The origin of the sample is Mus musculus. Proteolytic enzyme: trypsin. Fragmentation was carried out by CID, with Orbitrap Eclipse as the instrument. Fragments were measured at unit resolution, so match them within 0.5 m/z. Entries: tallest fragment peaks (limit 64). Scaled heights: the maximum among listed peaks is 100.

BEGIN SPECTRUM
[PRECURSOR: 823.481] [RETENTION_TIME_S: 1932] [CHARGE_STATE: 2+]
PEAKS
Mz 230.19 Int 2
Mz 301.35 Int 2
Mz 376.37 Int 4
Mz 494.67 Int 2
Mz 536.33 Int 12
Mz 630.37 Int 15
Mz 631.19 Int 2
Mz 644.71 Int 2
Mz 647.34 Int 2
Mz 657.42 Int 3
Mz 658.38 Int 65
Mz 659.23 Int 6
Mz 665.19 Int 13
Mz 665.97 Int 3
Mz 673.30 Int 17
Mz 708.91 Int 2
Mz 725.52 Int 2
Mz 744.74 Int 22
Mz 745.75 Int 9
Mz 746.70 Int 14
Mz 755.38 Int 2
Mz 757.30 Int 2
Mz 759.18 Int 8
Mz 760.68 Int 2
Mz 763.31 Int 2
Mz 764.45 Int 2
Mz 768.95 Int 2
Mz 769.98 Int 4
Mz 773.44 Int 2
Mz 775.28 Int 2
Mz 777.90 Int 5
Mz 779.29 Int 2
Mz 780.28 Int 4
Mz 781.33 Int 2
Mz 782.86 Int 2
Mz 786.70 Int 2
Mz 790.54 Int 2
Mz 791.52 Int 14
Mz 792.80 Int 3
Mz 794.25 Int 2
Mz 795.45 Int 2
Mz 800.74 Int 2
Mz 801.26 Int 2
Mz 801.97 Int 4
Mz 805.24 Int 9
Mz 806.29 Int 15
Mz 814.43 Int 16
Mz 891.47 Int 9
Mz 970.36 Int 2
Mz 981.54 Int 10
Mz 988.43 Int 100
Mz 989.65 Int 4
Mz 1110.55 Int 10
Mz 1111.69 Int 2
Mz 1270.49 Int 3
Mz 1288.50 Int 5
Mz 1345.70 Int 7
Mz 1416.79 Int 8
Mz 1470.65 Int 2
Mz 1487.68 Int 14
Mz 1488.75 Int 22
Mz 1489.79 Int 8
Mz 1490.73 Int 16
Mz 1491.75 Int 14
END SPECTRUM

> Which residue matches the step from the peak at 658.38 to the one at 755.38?
Gap of 97.00 observed, consistent with residue mass 97.05 for proline (P).

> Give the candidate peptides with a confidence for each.
(tmt)-AK(tmt)PPEEC(cam)K(tmt) - 99%

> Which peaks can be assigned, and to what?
{"y6": 988.43, "b2": 658.38, "y7^2": 673.30, "p-H2O^2": 814.43, "a2": 630.37, "y3": 665.19, "y2": 536.33, "b6": 1110.55, "b5": 981.54, "y5": 891.47, "y7": 1345.70, "b2 iso1": 659.23, "y1": 376.37, "b7": 1270.49, "y4": 794.25, "b3": 755.38, "y3-H2O": 647.34, "b6 iso1": 1111.69}

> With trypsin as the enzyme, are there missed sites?
Missed sites: 0.

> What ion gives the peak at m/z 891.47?
Ion: y5. m/z: 891.47. Corresponds to the last 5 residues (PEECK), charge 1+.

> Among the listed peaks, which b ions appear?
b2, b3, b5, b6 and b7.

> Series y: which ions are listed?
y1, y2, y3, y4, y5, y6 and y7.